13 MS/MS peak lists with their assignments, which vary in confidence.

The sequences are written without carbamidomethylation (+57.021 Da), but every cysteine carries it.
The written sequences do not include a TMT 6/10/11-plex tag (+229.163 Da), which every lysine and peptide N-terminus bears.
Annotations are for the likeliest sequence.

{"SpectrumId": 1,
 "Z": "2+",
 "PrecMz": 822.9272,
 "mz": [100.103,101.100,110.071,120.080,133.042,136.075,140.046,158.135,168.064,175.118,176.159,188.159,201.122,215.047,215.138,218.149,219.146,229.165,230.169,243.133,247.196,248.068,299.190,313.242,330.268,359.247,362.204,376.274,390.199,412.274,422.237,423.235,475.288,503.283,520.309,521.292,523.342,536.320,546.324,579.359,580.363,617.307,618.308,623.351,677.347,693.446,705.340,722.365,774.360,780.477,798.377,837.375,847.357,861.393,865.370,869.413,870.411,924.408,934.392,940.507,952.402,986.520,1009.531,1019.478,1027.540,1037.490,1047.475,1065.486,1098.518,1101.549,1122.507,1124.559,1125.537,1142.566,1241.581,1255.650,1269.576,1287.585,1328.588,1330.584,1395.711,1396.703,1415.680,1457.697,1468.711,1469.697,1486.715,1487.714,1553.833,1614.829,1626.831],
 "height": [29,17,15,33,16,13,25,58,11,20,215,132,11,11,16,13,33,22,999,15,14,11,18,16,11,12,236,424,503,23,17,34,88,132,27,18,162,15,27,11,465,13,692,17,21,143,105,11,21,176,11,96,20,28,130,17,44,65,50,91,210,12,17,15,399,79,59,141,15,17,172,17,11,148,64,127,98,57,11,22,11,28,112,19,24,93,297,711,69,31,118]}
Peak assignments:
376.274,y1 +K
523.342,y2 +F
580.363,y3 +G
693.446,y4 +L
780.477,y5 +S
940.507,y6 +C
1027.540,y7 +S
1142.566,y8 +D
1255.650,y9 +L
390.199,b1 +C
503.283,b2 +L
618.308,b3 +D
705.340,b4 +S
865.370,b5 +C
952.402,b6 +S
1065.486,b7 +L
1122.507,b8 +G
1269.576,b9 +F
359.247,y1-NH3
1009.531,y7-H2O
1124.559,y8-H2O
1125.537,y8-NH3
847.357,b5-H2O
934.392,b6-H2O
1047.475,b7-H2O
362.204,a1
475.288,a2
677.347,a4
837.375,a5
924.408,a6
1037.490,a7
1241.581,a9
201.122,internal SL
248.068,internal SC
120.080,immonium F
133.042,immonium C(cam)
230.169,tag ion
Peptide candidates:
- CLDSCSLGFK (0.99)
Share of listed intensity explained: 70%

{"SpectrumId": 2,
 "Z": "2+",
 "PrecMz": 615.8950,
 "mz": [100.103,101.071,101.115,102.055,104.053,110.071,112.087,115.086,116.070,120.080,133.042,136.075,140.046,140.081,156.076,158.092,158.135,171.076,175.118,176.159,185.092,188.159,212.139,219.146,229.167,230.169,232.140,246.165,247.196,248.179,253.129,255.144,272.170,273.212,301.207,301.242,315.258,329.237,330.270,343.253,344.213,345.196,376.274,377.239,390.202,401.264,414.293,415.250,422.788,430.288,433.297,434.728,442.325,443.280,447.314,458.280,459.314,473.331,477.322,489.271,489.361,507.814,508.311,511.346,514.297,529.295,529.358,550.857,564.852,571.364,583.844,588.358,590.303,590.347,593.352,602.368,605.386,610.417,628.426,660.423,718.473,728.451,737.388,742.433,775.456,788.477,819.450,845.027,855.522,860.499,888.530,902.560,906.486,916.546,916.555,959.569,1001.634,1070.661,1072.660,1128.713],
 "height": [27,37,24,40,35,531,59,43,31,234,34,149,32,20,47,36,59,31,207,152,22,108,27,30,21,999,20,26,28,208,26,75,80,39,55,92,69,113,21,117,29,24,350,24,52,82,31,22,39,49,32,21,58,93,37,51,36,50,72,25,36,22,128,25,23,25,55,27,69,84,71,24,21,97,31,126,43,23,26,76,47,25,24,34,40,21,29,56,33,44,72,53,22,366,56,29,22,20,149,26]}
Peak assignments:
376.274,y1 +K
489.361,y2 +I
660.423,y4 +GN
775.456,y5 +D
888.530,y6 +I
343.253,b1 +I
571.364,b3 +ID
742.433,b5 +GN
855.522,b6 +I
315.258,a1
230.169,tag ion
Peptide candidates:
- IIDGNIK (0.80)
- LIDGNLK (0.05)
- LLDGNLK (0.05)
The sequence fits with Ile and with Leu.

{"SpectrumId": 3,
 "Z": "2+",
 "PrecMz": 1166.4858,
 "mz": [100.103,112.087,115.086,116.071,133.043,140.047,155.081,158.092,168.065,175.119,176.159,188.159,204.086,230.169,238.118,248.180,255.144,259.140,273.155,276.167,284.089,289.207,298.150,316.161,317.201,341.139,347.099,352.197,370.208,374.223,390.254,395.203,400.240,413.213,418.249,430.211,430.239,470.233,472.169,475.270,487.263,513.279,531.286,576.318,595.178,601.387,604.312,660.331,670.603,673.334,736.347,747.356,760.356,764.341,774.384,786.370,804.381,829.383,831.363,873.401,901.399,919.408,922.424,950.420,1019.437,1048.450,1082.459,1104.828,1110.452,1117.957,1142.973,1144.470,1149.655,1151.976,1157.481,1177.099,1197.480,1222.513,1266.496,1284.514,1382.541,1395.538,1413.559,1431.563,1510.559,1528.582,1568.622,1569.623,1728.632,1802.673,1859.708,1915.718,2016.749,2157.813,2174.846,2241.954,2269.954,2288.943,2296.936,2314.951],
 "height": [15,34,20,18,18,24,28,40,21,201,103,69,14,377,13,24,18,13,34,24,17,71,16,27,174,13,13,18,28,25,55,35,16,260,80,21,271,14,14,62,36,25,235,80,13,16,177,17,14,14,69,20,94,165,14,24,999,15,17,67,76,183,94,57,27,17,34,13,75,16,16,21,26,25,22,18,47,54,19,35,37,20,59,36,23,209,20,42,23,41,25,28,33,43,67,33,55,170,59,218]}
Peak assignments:
175.119,y1 +R
276.167,y2 +T
430.239,y4 +PG
531.286,y5 +T
660.331,y6 +E
747.356,y7 +S
804.381,y8 +G
919.408,y9 +D
1048.450,y10 +E
1222.513,y12 +SS
1382.541,y13 +C
1568.622,y14 +W
317.201,b1 +S
418.249,b2 +T
475.270,b3 +G
604.312,b4 +E
764.341,b5 +C
950.420,b6 +W
1110.452,b7 +C
1197.480,b8 +S
1284.514,b9 +S
1413.559,b10 +E
1528.582,b11 +D
158.092,y1-NH3
259.140,y2-NH3
316.161,y3-NH3
413.213,y4-NH3
513.279,y5-H2O
786.370,y8-H2O
901.399,y9-H2O
400.240,b2-H2O
1266.496,b9-H2O
1395.538,b10-H2O
1510.559,b11-H2O
289.207,a1
390.254,a2
576.318,a4
736.347,a5
922.424,a6
1082.459,a7
1157.481,precursor-H2O^2
155.081,internal PG
347.099,internal GEC
112.087,immonium R-NH3
133.043,immonium C(cam)
230.169,tag ion
Peptide candidates:
- STGECWCSSEDGSETPGTR (0.99)
Share of listed intensity explained: 71%

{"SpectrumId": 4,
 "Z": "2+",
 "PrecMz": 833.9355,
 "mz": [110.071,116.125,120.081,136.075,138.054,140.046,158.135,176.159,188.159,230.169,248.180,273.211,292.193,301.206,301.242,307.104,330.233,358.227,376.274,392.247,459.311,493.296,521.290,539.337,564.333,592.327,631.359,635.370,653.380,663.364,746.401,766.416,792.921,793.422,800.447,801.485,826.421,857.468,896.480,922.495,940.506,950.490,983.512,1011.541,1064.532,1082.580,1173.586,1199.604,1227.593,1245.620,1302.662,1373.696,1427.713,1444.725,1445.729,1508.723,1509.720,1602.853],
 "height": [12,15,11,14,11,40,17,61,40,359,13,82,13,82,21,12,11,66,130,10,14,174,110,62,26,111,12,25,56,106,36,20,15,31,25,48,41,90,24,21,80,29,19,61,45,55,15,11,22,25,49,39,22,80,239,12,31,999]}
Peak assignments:
376.274,y1 +K
539.337,y2 +Y
653.380,y3 +N
800.447,y4 +F
857.468,y5 +G
301.206,b1 +A
358.227,b2 +G
521.290,b3 +Y
592.327,b4 +A
663.364,b5 +A
635.370,y3-H2O
940.506,y6-CH4SO
1011.541,y7-CH4SO
1082.580,y8-CH4SO
1302.662,y10-CH4SO
746.401,b6-CH4SO
950.490,b8-CH4SO
1064.532,b9-CH4SO
1227.593,b10-CH4SO
273.211,a1
330.233,a2
493.296,a3
564.333,a4
120.081,immonium F
136.075,immonium Y
230.169,tag ion
Peptide candidates:
- AGYAAM[Oxidation]GFNYK (0.99)
Share of listed intensity explained: 49%

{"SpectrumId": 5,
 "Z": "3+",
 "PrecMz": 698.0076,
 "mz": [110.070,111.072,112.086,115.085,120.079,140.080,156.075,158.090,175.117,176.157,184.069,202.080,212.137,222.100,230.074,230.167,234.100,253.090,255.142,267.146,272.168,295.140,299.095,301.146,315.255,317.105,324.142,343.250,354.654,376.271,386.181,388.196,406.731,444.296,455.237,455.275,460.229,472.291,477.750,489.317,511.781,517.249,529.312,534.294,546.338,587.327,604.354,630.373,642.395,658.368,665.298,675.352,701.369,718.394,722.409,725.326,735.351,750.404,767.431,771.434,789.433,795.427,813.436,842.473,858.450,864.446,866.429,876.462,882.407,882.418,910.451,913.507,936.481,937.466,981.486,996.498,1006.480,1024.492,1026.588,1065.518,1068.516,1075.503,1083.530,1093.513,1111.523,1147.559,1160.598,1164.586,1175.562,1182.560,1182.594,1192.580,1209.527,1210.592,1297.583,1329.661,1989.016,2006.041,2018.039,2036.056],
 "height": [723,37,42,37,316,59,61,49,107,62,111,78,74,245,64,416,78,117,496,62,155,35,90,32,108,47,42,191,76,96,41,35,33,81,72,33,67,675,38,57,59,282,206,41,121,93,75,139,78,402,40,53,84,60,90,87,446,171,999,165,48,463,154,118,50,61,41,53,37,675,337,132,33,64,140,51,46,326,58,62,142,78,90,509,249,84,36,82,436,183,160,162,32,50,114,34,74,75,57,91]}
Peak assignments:
175.117,y1 +R
272.168,y2 +P
460.229,y4 +GM
517.249,y5 +G
735.351,y7 +FA
882.418,y8 +F
981.486,y9 +V
1068.516,y10 +S
1182.560,y11 +N
1297.583,y12 +D
343.250,b1 +I
472.291,b2 +E
658.368,b3 +W
795.427,b4 +H
910.451,b5 +D
1024.492,b6 +N
1111.523,b7 +S
1210.592,b8 +V
158.090,y1-NH3
255.142,y2-NH3
386.181,y3-NH3
1006.480,b6-H2O
1093.513,b7-H2O
1192.580,b8-H2O
315.255,a1
444.296,a2
630.373,a3
767.431,a4
996.498,a6
1083.530,a7
1182.594,a8
184.069,internal NS-H2O
202.080,internal NS
230.074,internal DN
253.090,internal HD
267.146,internal FF-CO
295.140,internal FF
299.095,internal DNS-H2O
301.146,internal NSV
317.105,internal DNS
324.142,internal WH
110.070,immonium H
112.086,immonium R-NH3
120.079,immonium F
230.167,tag ion
Peptide candidates:
- IEWHDNSVFFAGGMPR (0.99)
Share of listed intensity explained: 69%

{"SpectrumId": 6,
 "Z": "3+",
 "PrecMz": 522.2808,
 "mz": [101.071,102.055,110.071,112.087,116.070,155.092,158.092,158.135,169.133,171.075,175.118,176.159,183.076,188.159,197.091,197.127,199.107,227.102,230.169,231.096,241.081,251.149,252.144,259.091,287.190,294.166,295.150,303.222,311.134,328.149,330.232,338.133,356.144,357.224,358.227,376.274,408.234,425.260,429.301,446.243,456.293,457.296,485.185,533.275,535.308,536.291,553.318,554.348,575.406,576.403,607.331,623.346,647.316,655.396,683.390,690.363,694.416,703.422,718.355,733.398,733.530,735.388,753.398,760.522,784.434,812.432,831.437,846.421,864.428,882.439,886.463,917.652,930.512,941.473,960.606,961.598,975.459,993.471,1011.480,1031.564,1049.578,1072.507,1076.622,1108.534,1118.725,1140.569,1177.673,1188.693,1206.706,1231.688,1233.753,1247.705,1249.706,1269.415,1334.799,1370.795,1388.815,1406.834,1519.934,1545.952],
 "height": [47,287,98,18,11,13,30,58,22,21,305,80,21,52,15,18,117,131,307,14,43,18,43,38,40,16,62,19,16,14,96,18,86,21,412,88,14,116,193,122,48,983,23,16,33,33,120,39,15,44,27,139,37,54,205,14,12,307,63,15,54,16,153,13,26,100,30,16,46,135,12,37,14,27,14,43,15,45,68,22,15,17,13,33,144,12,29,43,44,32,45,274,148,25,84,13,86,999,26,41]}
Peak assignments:
175.118,y1 +R
425.260,y3 +IH
553.318,y4 +Q
753.398,y6 +EA
882.439,y7 +E
1011.480,y8 +E
1108.534,y9 +P
287.190,b1 +G
358.227,b2 +A
457.296,b3 +V
554.348,b4 +P
683.390,b5 +E
812.432,b6 +E
941.473,b7 +E
1140.569,b9 +AQ
158.092,y1-NH3
294.166,y2-H2O
295.150,y2-NH3
408.234,y3-NH3
535.308,y4-H2O
536.291,y4-NH3
607.331,y5-NH3
735.388,y6-H2O
864.428,y7-H2O
993.471,y8-H2O
330.232,a2
429.301,a3
655.396,a5
784.434,a6
169.133,internal VP-CO
197.127,internal VP
199.107,internal PE-CO
227.102,internal PE
231.096,internal EE-CO
241.081,internal EE-H2O
251.149,internal IH
259.091,internal EE
338.133,internal PEE-H2O
356.144,internal PEE
485.185,internal PEEE
101.071,immonium Q
102.055,immonium E
110.071,immonium H
112.087,immonium R-NH3
230.169,tag ion
Peptide candidates:
- GAVPEEEAQIHR (0.99)
Share of listed intensity explained: 56%

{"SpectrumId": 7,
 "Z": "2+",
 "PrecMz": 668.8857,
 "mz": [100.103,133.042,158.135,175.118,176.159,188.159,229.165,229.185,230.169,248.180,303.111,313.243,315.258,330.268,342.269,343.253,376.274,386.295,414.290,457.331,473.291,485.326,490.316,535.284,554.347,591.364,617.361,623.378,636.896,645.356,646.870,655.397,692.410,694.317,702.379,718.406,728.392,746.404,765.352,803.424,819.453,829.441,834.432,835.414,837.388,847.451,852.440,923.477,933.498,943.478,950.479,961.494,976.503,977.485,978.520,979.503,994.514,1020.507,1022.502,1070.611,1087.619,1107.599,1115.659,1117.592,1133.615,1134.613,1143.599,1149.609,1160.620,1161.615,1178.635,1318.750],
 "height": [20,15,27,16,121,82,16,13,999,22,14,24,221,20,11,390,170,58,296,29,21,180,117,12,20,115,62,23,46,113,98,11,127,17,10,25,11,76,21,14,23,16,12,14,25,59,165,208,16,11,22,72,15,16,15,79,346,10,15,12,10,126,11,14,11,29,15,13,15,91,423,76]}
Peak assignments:
376.274,y1 +K
490.316,y2 +N
591.364,y3 +T
692.410,y4 +T
852.440,y5 +C
923.477,y6 +A
994.514,y7 +A
343.253,b1 +L
414.290,b2 +A
485.326,b3 +A
645.356,b4 +C
746.404,b5 +T
847.451,b6 +T
961.494,b7 +N
473.291,y2-NH3
834.432,y5-H2O
835.414,y5-NH3
976.503,y7-H2O
977.485,y7-NH3
728.392,b5-H2O
829.441,b6-H2O
943.478,b7-H2O
315.258,a1
386.295,a2
457.331,a3
617.361,a4
718.406,a5
819.453,a6
933.498,a7
303.111,internal AAC
133.042,immonium C(cam)
230.169,tag ion
Peptide candidates:
- LAACTTNK (0.99)
Share of listed intensity explained: 71%

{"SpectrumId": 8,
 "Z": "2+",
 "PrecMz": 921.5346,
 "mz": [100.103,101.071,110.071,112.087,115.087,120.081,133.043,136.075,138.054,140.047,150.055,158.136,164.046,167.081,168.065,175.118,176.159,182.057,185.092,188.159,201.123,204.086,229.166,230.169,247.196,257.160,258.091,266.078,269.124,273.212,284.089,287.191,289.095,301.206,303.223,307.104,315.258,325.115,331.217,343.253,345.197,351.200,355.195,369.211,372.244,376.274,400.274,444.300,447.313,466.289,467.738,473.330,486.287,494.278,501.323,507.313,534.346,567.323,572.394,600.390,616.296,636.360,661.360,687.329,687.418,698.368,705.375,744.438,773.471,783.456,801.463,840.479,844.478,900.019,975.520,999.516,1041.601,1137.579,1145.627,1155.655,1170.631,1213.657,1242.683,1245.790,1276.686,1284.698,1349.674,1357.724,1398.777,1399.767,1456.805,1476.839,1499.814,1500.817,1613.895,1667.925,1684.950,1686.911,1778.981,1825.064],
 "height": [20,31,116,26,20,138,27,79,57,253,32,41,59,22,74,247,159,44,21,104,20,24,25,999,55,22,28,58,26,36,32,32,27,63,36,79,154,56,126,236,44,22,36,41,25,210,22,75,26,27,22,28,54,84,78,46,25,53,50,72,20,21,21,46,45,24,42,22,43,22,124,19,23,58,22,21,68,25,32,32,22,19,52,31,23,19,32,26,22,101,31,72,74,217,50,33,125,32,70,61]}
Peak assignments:
175.118,y1 +R
1041.601,y10
1155.655,y11 +N
1242.683,y12 +S
1398.777,y14 +GV
1499.814,y15 +T
343.253,b1 +I
444.300,b2 +T
501.323,b3 +G
600.390,b4 +V
687.418,b5 +S
801.463,b6 +N
1170.631,b10
257.160,y2-NH3
783.456,b6-H2O
315.258,a1
473.330,a3
572.394,a4
773.471,a6
269.124,internal NPG
112.087,immonium R-NH3
230.169,tag ion
Peptide candidates:
- ITGVSNPGNTVSVLVR (0.99)
Share of listed intensity explained: 38%

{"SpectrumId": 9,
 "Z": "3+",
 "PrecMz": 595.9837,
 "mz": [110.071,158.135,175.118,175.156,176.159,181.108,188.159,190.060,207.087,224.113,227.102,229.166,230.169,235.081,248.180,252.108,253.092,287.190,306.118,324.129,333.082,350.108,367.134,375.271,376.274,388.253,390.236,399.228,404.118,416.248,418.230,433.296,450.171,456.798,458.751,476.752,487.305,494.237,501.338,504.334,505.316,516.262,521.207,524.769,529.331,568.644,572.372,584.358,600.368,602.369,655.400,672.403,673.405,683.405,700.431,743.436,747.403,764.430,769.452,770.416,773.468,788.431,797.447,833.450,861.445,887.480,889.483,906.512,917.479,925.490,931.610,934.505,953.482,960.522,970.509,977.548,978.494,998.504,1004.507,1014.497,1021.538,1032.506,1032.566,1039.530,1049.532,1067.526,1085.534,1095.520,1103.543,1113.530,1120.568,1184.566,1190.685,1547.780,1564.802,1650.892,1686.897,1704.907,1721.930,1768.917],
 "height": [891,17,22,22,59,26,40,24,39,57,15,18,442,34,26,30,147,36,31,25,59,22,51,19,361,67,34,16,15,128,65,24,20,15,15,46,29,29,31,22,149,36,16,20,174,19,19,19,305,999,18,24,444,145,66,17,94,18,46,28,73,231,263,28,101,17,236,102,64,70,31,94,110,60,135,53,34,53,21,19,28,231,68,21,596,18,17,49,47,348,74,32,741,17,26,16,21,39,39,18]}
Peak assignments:
376.274,y1 +K
505.316,y2 +E
602.369,y3 +P
673.405,y4 +A
788.431,y5 +D
925.490,y6 +H
1039.530,y7 +N
416.248,b1 +W
529.331,b2 +L
600.368,b3 +A
747.403,b4 +M[Oxidation]
861.445,b5 +N
998.504,b6 +H
1113.530,b7 +D
1184.566,b8 +A
487.305,y2-H2O
584.358,y3-H2O
655.400,y4-H2O
770.416,y5-H2O
683.405,b4-CH4SO
797.447,b5-CH4SO
934.505,b6-CH4SO
1049.532,b7-CH4SO
1095.520,b7-H2O
1120.568,b8-CH4SO
388.253,a1
501.338,a2
572.372,a3
833.450,a5
970.509,a6
1085.534,a7
224.113,internal NH-CO
227.102,internal PE
252.108,internal NH
253.092,internal HD
324.129,internal HDA
367.134,internal NHD
110.071,immonium H
230.169,tag ion
Peptide candidates:
- WLAM[Oxidation]NHDAPEK (0.99)
Share of listed intensity explained: 68%

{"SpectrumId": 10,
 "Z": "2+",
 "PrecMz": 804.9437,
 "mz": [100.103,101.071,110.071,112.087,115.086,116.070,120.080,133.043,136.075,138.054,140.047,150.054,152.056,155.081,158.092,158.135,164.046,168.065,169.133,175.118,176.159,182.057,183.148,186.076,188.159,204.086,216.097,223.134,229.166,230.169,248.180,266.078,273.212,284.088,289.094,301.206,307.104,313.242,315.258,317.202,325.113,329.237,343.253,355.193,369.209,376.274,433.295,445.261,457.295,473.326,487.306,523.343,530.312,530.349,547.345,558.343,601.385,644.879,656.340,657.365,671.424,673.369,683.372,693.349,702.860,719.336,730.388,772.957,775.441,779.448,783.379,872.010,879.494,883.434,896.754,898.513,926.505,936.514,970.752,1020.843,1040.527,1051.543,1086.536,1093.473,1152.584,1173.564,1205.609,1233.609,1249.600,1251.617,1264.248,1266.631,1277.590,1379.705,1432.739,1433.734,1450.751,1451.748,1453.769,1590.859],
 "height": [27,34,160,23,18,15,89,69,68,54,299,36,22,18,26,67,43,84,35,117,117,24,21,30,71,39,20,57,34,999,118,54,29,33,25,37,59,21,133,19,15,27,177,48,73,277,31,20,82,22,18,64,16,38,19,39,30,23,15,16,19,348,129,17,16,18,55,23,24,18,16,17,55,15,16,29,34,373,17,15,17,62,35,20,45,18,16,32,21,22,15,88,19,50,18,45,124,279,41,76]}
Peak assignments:
376.274,y1 +K
523.343,y2 +F
683.372,y3 +C
879.494,y5 +PV
936.514,y6 +G
1051.543,y7 +D
1152.584,y8 +T
1266.631,y9 +N
343.253,b1 +I
457.295,b2 +N
558.343,b3 +T
673.369,b4 +D
730.388,b5 +G
926.505,b7 +PV
1086.536,b8 +C
1233.609,b9 +F
1249.600,y9-NH3
656.340,b4-NH3
315.258,a1
530.349,a3
898.513,a7
1205.609,a9
120.080,immonium F
133.043,immonium C(cam)
230.169,tag ion
Peptide candidates:
- INTDGPVCFK (0.99)
Share of listed intensity explained: 50%

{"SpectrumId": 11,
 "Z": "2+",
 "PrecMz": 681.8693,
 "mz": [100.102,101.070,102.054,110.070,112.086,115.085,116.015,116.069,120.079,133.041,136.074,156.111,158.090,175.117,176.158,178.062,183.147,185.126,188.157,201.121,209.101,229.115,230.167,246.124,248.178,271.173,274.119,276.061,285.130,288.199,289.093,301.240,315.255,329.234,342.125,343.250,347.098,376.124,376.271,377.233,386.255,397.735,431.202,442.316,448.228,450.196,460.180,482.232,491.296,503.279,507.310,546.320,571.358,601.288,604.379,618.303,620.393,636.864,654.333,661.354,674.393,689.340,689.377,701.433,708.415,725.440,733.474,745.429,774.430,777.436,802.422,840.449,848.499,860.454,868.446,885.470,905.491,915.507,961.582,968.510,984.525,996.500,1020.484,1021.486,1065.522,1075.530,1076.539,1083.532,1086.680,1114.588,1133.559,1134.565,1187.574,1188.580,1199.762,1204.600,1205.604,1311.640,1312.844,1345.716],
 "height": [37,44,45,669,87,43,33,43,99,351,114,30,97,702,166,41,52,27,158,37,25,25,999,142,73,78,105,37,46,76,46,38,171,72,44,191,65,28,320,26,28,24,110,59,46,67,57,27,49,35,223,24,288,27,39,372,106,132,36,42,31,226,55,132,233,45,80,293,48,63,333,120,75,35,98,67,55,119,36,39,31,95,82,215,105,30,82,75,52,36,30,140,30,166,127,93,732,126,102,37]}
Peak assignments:
175.117,y1 +R
288.199,y2 +I
448.228,y3 +C
674.393,y5 +LI
745.429,y6 +A
860.454,y7 +D
1020.484,y8 +C
343.250,b1 +L
503.279,b2 +C
618.303,b3 +D
689.340,b4 +A
802.422,b5 +L
915.507,b6 +I
1075.530,b7 +C
158.090,y1-NH3
271.173,y2-NH3
431.202,y3-NH3
315.255,a1
774.430,a5
347.098,internal CDA
460.180,internal CDAL
112.086,immonium R-NH3
133.041,immonium C(cam)
230.167,tag ion
Peptide candidates:
- LCDALICIR (0.99)
Share of listed intensity explained: 39%

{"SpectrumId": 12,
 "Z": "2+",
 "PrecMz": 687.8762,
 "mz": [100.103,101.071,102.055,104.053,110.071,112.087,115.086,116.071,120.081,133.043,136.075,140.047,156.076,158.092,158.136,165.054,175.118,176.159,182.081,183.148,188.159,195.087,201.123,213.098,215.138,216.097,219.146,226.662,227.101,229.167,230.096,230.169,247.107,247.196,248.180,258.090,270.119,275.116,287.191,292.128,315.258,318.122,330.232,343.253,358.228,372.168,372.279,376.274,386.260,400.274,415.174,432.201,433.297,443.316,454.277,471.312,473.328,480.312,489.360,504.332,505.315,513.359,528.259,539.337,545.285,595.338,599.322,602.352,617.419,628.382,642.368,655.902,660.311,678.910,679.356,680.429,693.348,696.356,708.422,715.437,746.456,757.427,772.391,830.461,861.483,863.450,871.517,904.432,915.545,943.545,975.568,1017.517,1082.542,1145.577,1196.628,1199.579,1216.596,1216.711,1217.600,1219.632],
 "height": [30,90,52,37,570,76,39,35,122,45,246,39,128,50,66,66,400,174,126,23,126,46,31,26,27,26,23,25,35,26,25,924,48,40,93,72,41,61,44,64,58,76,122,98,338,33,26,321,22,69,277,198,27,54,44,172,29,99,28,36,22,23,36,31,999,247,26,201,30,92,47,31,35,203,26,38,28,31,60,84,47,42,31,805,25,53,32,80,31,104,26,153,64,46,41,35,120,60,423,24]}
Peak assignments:
175.118,y1 +R
432.201,y3 +PC
545.285,y4 +I
660.311,y5 +D
904.432,y7 +MI
1017.517,y8 +L
358.228,b1 +Q
471.312,b2 +L
602.352,b3 +M
715.437,b4 +I
830.461,b5 +D
943.545,b6 +I
158.092,y1-NH3
318.122,y2-NH3
415.174,y3-NH3
528.259,y4-NH3
330.232,a1
443.316,a2
915.545,a6
679.356,precursor-NH3^2
101.071,immonium Q
104.053,immonium M
112.087,immonium R-NH3
133.043,immonium C(cam)
230.169,tag ion
Peptide candidates:
- QLMIDIPCR (0.99)
Share of listed intensity explained: 50%

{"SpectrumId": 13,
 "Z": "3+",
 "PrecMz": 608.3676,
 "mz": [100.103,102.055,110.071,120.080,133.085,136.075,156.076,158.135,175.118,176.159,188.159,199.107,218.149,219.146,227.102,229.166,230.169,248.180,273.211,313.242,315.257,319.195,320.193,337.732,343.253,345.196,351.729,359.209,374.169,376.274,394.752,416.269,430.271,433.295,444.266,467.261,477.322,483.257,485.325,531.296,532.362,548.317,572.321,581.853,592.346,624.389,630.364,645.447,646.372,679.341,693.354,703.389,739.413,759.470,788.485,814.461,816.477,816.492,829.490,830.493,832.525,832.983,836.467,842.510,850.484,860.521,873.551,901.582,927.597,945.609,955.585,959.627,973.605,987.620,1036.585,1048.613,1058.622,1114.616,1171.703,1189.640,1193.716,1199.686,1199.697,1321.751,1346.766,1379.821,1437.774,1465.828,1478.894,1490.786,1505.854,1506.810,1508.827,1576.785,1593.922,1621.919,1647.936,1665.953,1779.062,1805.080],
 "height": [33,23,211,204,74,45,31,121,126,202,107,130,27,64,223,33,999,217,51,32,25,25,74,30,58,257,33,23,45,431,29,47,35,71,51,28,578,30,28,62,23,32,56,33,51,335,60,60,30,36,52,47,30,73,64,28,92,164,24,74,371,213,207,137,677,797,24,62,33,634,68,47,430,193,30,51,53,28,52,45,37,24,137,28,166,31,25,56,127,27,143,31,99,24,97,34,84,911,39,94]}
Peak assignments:
376.274,y1 +K
477.322,y2 +T
592.346,y3 +D
739.413,y4 +F
836.467,y5 +P
1193.716,y6 +K
1379.821,y8 +SV
1478.894,y9 +V
345.196,b1 +D
444.266,b2 +V
531.296,b3 +S
630.364,b4 +V
987.620,b5 +K
1346.766,b8 +PFD
416.269,a2
959.627,a5
120.080,immonium F
230.169,tag ion
Peptide candidates:
- DVSVKPFDTK (0.99)
Share of listed intensity explained: 28%

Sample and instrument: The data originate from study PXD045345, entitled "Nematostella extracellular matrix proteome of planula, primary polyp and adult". The sample derives from Nematostella vectensis. The peptides result from digestion with trypsin. The instrument used was Q Exactive.